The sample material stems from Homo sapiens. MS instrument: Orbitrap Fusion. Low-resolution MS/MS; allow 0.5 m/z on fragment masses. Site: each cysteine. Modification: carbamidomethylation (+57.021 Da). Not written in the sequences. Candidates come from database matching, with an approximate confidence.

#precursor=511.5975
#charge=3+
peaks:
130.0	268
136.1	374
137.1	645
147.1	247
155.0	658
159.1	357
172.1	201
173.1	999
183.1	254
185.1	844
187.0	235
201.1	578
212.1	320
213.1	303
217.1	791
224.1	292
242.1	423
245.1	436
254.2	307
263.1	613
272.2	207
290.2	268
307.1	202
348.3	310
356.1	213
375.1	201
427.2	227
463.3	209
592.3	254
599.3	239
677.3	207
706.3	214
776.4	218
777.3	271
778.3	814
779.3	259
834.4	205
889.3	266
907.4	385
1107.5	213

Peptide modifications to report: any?
Yes. Modification(s): a heavy SILAC label on K13 and a heavy SILAC label on K15.

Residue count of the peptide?
15 residues in total.

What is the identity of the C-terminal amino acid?
That is lysine (K).

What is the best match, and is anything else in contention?
1. GPSLASLEGEEDK[Label:13C(6)15N(2)]GK[Label:13C(6)15N(2)]	0.99

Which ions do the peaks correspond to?
212.1 y2
348.3 y3
463.3 y4
592.3 y5
778.3 y7
907.4 y8
1107.5 y10
242.1 b3
137.1 y1-18
889.3 y8-18
224.1 b3-18
155.0 b2 or y1
779.3 y7 M+1

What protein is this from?
A-kinase anchor protein 1, mitochondrial (AKAP1, Q92667), residues 233 to 247.